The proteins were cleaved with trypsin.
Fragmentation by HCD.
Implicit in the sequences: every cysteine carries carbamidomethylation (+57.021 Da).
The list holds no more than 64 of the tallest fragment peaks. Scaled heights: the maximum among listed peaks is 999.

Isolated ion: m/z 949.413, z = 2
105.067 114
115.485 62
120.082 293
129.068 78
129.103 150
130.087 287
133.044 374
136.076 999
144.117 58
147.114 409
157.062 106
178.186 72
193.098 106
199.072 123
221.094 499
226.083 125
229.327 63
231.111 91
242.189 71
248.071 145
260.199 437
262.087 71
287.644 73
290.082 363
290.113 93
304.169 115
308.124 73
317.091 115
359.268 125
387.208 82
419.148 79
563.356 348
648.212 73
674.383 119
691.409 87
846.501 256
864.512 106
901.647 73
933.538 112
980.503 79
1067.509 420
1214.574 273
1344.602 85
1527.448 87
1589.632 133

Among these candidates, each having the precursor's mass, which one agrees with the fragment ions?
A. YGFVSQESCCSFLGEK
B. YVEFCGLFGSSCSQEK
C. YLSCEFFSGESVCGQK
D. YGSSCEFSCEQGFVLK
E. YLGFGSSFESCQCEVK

Option D. Matching the b and y ions to the spectrum gives 2 for A, 1 for B, 1 for C, 10 for D and 1 for E.

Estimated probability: 99%
Annotation: 136.076 (immonium Y); 221.094 (b2); 260.199 (y2); 1067.509 (y9); 147.114 (y1); 133.044 (immonium C(cam)); 290.082 (internal CE); 563.356 (y5); 120.082 (immonium F); 130.087 (y1-NH3); 1214.574 (y10); 129.103 (y1-H2O); 248.071 (internal SC); 359.268 (y3); 674.383 (y6-NH3); 304.169 (internal GFV); 193.098 (a2); 290.113 (b3-H2O); 691.409 (y6); 980.503 (y8); 308.124 (b3); 242.189 (y2-H2O); 262.087 (internal CE-CO)